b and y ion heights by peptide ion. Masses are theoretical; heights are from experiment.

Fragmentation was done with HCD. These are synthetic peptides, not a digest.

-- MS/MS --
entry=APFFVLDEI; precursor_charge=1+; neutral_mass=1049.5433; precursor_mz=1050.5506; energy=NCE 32
#m/e,I,Annotation
132.102,2,y1
169.097,49,b2
261.145,2,y2
316.166,100,b3
376.171,4,y3
463.234,100,b4
562.302,57,b5
588.324,2,y5
675.386,10,b6
790.413,13,b7
919.456,5,b8

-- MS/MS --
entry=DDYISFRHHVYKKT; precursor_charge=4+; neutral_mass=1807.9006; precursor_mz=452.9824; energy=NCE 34
#m/e,I,Annotation
120.066,64,y1
231.061,59,b2
248.160,71,y2
376.255,20,y3
388.227,35,y6^2
394.124,4,b3
405.896,5,y9^3
434.907,100,y10^3
456.756,4,y7^2
472.602,79,y11^3
526.956,22,y12^3
534.807,3,y8^2
539.319,27,y4
565.298,7,y13^3
608.341,11,y9^2
638.387,11,y5
651.857,81,y10^2
708.399,22,y11^2
775.446,3,y6
912.505,1,y7
1034.469,1,b8

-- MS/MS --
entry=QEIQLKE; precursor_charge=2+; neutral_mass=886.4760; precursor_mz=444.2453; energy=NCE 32
#m/e,I,Annotation
148.060,31,y1
258.108,19,b2
276.155,100,y2
315.695,7,y5^2
370.719,15,b6^2
371.193,21,b3
389.239,48,y3
517.298,33,y4
630.382,30,y5
740.430,2,b6
759.425,8,y6

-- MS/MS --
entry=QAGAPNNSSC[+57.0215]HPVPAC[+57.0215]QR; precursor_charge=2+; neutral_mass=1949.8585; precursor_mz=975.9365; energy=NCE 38
#m/e,I,Annotation
175.119,10,y1
200.103,9,b2
257.124,7,b3
303.178,5,y2
328.162,3,b4
463.208,6,y3
534.245,4,y4
606.274,1,y10^2
631.298,93,y5
730.366,9,y6
812.359,14,y14^2
827.419,100,y7
964.478,20,y8
1124.509,10,y9
1211.541,8,y10
1298.573,6,y11
1412.616,3,y12
1623.711,4,y14

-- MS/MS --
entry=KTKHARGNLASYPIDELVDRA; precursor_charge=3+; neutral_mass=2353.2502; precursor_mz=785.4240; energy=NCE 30
#m/e,I,Annotation
230.150,10,b2
246.156,23,y2
361.183,5,y3
447.257,7,b8^2
460.251,10,y4
503.799,9,b9^2
514.275,52,y9^2
539.317,31,b10^2
573.336,15,y5
582.833,36,b11^2
595.806,11,y10^2
664.365,60,b12^2
702.378,31,y6
712.891,13,b13^2
769.434,6,b14^2
817.405,53,y7
826.947,8,b15^2
891.468,5,b16^2
930.489,35,y8
948.010,2,b17^2
999.014,20,y18^2
1027.542,100,y9
1063.061,15,y19^2
1077.628,5,b10
1113.585,12,y20^2
1164.660,6,b11
1190.605,6,y10
1277.637,8,y11
1327.723,9,b12

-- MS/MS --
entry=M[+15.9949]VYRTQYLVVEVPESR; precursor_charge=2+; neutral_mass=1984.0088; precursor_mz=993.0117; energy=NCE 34
#m/e,I,Annotation
175.119,42,y1
247.111,6,b2
262.151,100,y2
488.246,50,y4
566.276,3,b4
585.802,8,b9^2
587.315,75,y5
716.357,17,y6
815.426,22,y7
869.960,6,y14^2
914.494,19,y8
919.494,25,y15^2
1027.578,19,y9
1071.529,6,b8
1190.642,17,y10
1318.700,19,y11
1398.709,8,b11
1419.748,28,y12
1497.777,6,b12

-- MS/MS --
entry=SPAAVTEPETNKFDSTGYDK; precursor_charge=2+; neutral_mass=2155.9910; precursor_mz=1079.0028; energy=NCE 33
#m/e,I,Annotation
147.113,3,y1
185.092,17,b2
256.129,50,b3
262.140,12,y2
327.166,100,b4
425.203,3,y3
426.235,57,b5
482.225,13,y4
527.282,16,b6
583.272,7,y5
656.325,21,b7
670.304,23,y6
751.344,27,y13^2
785.331,13,y7
866.389,9,y15^2
866.905,6,b17^2
915.923,10,y16^2
932.400,18,y8
951.442,12,y17^2
986.960,3,y18^2
1035.487,5,y19^2
1060.495,9,y9
1174.537,8,y10
1275.585,12,y11
1404.628,3,y12
1487.701,3,b14
1501.681,73,y13
1630.723,6,y14
1731.771,16,y15
1732.802,8,b17

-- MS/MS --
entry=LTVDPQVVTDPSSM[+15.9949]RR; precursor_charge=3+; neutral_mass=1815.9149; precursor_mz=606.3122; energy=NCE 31
#m/e,I,Annotation
175.119,5,y1
215.139,23,b2
375.190,53,y6^2
429.234,6,b4
483.227,3,y8^2
532.761,7,y9^2
582.296,12,y10^2
646.325,5,y11^2
654.346,3,b6
694.851,100,y12^2
749.372,41,y6
752.365,18,y13^2
801.899,23,y14^2
852.423,11,y15^2

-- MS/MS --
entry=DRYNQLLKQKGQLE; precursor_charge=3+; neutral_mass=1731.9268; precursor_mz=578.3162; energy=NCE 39
#m/e,I,Annotation
148.060,39,y1
261.145,22,y2
272.135,13,b2
275.124,18,b4^2
339.154,28,b5^2
395.696,2,b6^2
415.740,2,y7^2
435.199,8,b3
549.242,51,b4
574.320,15,y5
580.315,13,b9^2
644.362,3,b10^2
672.873,7,b11^2
677.300,100,b5
702.378,5,y6
736.902,7,b12^2
790.384,40,b6
830.473,14,y7
903.468,29,b7
943.557,5,y8
1031.563,13,b8
1159.622,4,b9
1287.717,1,b10

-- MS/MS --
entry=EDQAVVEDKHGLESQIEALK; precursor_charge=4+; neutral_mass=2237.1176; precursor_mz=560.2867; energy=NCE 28
#m/e,I,Annotation
147.113,27,y1
245.077,5,b2
260.197,14,y2
287.184,15,y5^2
331.234,38,y3
373.135,5,b3
394.729,2,y7^2
444.173,10,b4
460.277,100,y4
489.932,2,y13^3
513.242,2,b14^3
532.946,6,y14^3
543.241,11,b5
565.969,34,y15^3
573.361,83,y5
598.991,16,y16^3
604.781,2,b11^2
612.833,10,y11^2
622.670,24,y17^3
642.309,2,b6
665.357,6,y18^3
676.880,8,y12^2
698.011,5,b19^3
703.699,2,y19^3
725.844,12,b13^2
734.394,14,y13^2
769.360,31,b14^2
788.451,16,y7
798.915,27,y14^2
833.389,6,b15^2
848.449,38,y15^2
897.983,5,y16^2
917.494,10,y8
933.502,5,y17^2
1087.599,2,y10

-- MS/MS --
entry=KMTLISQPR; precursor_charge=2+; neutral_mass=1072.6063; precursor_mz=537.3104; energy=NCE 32
#m/e,I,Annotation
175.119,2,y1
260.143,15,b2
272.172,8,y2
361.190,4,b3
400.230,4,y3
474.274,4,b4
487.262,34,y4
587.359,3,b5
600.346,40,y5
713.430,29,y6
814.478,100,y7
945.519,60,y8